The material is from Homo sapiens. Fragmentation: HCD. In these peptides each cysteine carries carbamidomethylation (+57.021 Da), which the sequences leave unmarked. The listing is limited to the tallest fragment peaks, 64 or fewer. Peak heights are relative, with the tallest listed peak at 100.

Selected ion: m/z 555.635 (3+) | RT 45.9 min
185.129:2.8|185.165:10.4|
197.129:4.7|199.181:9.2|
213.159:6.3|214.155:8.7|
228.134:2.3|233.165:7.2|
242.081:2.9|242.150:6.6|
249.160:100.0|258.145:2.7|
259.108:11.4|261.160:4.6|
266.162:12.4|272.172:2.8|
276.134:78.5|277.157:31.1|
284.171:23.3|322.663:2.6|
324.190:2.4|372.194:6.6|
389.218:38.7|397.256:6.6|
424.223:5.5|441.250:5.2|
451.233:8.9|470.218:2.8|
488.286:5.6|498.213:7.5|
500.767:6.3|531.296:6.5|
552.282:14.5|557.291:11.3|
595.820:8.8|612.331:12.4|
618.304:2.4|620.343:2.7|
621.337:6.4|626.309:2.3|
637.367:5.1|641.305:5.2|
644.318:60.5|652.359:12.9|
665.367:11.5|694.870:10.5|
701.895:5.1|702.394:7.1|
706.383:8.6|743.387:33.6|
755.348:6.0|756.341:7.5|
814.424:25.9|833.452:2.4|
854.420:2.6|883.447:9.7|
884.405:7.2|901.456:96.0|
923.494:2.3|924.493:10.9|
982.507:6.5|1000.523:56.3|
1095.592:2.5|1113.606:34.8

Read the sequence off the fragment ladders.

Since the precursor at m/z 555.635 has charge 3+, its neutral mass is 1663.883 Da.

y series (read from the C-terminus; start 19.018, water plus a proton):
y2 284.171: +265.153 = a mass that would fit H + K
y3 397.256: +113.085 = L/I
y4 557.291: +160.035 = C(+57.02)
y5 644.318: +87.027 = S
y6 743.387: +99.069 = V
y7 814.424: +71.037 = A
y8 901.456: +87.032 = S
y9 1000.523: +99.067 = V
y10 1113.606: +113.083 = L/I
Subtracting the last y ion from MH+: 551.28 = a gap, not read here

Take a proton (1.007) as the start and read the b series from the N-terminus:
b2 277.157: +276.150 = a mass that would fit L/I + Y
b3 424.223: +147.066 = F
b4 552.282: +128.059 = Q
b5 665.367: +113.085 = L/I

Combined: (276.150 Da)FQLVSAVSCL(265.153 Da). These steps give only the mass of each gap. L = Leu or Ile.

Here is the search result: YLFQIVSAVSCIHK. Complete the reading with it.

276.150: YL, 276.147 by calculation
265.153: HK, 265.154 by calculation
Peptide mass: 1663.876 Da (calculated).

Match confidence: 0.99
Peak annotations: 284.171 = y2 | 397.256 = y3 | 557.291 = y4 | 644.318 = y5 | 322.663 = y5²⁺ | 743.387 = y6 | 372.194 = y6²⁺ | 814.424 = y7 | 901.456 = y8 | 451.233 = y8²⁺ | 1000.523 = y9 | 500.767 = y9²⁺ | 1113.606 = y10 | 621.337 = y11²⁺ | 694.870 = y12²⁺ | 277.157 = b2 | 424.223 = b3 | 552.282 = b4 | 665.367 = b5 | 266.162 = y2-H2O | 626.309 = y5-H2O | 883.447 = y8-H2O | 982.507 = y9-H2O | 1095.592 = y10-H2O | 612.331 = y11-H2O²⁺ | 833.452 = b7-H2O | 249.160 = a2 | 637.367 = a5 | 185.165 = int IV-CO | 213.159 = int IV | 214.155 = int QI-CO | 233.165 = int LF-CO | 242.150 = int QI | 258.145 = int VSA | 261.160 = int LF | 276.134 = int FQ | 389.218 = int LFQ | 488.286 = int FQIV | 498.213 = int SCIH